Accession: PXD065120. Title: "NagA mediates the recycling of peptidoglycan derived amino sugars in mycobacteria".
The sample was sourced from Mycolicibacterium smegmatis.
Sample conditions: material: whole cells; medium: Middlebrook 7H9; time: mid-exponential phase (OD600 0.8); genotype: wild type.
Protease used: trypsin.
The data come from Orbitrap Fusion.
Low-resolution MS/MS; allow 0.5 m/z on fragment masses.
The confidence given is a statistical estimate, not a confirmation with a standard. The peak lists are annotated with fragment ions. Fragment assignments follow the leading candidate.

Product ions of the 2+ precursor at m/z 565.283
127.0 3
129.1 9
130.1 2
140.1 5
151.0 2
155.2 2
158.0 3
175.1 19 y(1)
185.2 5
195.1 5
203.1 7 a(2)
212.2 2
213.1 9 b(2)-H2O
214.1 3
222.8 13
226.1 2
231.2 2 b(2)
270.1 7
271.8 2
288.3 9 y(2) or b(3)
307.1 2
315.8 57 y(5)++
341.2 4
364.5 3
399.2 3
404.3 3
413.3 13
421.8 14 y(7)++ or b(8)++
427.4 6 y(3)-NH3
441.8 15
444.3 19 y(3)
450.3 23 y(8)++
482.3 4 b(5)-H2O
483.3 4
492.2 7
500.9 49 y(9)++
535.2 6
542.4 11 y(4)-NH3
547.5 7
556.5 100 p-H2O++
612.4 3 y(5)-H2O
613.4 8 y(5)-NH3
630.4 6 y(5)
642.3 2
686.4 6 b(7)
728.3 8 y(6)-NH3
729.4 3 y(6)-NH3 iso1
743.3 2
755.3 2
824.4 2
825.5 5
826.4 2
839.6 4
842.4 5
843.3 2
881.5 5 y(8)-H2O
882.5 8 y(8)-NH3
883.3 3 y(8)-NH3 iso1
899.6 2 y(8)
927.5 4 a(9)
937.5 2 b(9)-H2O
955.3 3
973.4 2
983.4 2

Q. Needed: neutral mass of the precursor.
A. Neutral mass = 2 × (m/z − 1.00728) = 1128.551 Da.

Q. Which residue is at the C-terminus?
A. Arginine, i.e. R.

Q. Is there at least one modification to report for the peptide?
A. No modifications to list.

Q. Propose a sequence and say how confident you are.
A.
#1 ETGPDADRLR (confidence 0.99)